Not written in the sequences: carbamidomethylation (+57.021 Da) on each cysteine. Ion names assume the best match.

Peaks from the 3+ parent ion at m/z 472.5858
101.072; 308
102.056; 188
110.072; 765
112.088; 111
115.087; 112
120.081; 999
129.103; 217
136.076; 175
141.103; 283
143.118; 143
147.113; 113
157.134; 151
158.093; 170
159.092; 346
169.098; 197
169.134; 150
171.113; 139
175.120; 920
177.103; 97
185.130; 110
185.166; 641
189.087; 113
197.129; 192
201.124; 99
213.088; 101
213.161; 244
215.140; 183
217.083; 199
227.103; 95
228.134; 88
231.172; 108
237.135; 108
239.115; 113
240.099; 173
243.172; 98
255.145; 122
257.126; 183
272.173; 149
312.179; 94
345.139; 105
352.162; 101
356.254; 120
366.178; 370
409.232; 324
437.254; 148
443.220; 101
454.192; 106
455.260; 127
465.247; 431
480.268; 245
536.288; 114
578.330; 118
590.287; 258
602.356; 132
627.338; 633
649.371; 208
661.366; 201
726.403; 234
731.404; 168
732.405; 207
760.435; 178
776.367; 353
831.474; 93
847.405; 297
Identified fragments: E immonium = 102.06, H immonium = 110.07, R-NH3 immonium = 112.09, F immonium = 120.08, y1-NH3 = 158.09, y1 = 175.12, a2 = 185.17, b2 = 213.16, y2 = 312.18, y3 = 409.23, y4 = 480.27, y5 = 627.34, y6 = 726.40
Best match: VLEGSGFVFAPHR [99%]
PTMs: none | Molecular formula: C66H98N18O17 | Calculated monoisotopic mass: 1414.7357 Da | Intensity explained: 39% | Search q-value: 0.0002 | Organism: Streptomyces rimosus

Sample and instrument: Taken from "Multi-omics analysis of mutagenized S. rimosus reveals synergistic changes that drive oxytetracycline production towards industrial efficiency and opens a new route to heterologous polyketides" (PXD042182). The sample under study is from Streptomyces rimosus subsp. rimosus. The proteins were cleaved with trypsin. Measurements were performed with Q Exactive HF as the instrument. Peaks come from MaxQuant's processed lists, in which most multiply charged fragments are given as 1+.